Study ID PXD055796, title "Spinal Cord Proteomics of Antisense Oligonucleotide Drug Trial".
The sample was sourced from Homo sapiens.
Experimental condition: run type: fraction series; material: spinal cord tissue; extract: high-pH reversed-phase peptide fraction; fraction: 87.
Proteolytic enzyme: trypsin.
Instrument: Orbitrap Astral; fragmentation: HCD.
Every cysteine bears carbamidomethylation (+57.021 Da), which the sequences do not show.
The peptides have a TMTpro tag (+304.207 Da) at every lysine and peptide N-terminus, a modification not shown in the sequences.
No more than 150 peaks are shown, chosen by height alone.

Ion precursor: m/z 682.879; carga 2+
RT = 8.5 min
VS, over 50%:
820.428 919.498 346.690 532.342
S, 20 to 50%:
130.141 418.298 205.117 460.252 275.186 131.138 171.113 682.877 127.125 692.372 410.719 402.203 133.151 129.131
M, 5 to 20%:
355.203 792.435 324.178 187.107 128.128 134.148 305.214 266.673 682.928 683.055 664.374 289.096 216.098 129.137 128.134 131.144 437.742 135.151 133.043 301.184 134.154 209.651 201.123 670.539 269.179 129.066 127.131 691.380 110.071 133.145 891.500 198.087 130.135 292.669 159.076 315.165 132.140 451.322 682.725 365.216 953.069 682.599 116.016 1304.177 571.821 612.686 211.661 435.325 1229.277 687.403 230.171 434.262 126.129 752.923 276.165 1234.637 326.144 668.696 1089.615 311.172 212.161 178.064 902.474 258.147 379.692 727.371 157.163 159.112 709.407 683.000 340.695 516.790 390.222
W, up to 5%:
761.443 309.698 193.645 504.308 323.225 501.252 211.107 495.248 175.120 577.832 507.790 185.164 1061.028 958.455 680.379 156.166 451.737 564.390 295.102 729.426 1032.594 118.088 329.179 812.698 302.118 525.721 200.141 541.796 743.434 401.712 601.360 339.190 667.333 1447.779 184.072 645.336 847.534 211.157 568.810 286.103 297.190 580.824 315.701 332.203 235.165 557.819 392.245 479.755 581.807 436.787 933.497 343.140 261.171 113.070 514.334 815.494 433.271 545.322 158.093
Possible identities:
1) LNCQVIGASV (prob. 99%)
Calculated monoisotopic mass: 1363.7454 Da
Cleavages seen: 9 of 9
Protein match: Peroxiredoxin-1 (PRDX1, Q06830)
Protein's organism: Homo sapiens
Residues the ladder does not order: none
Fragment ions:
m/z 820.428: b4+
m/z 919.498: b5+
m/z 532.342: b2+
m/z 130.141: reporter
m/z 418.298: b1+
m/z 205.117: y2+
m/z 131.138: reporter
m/z 682.877: parent++
m/z 127.125: reporter
m/z 692.372: b3+
m/z 133.151: reporter
m/z 129.131: reporter
m/z 792.435: a4+
m/z 187.107: y2-H2O+
m/z 128.128: reporter
m/z 134.148: reporter
m/z 305.214: intact tag
m/z 664.374: a3+
m/z 216.098: internal GAS
m/z 129.137: reporter
m/z 128.134: reporter
m/z 131.144: reporter
m/z 135.151: reporter
m/z 133.043: immonium C(cam)
m/z 134.154: reporter
m/z 127.131: reporter
m/z 133.145: reporter
m/z 891.500: a5+
m/z 198.087: internal GAS-H2O
m/z 130.135: reporter
m/z 315.165: y4-H2O+
m/z 132.140: reporter
m/z 126.129: reporter
m/z 1089.615: b7+
m/z 902.474: b5-NH3+
m/z 258.147: y3-H2O+
m/z 501.252: internal CQVI
m/z 1032.594: b6+
m/z 118.088: y1+
m/z 329.179: internal IGAS
m/z 514.334: b2-H2O+
m/z 545.322: y6+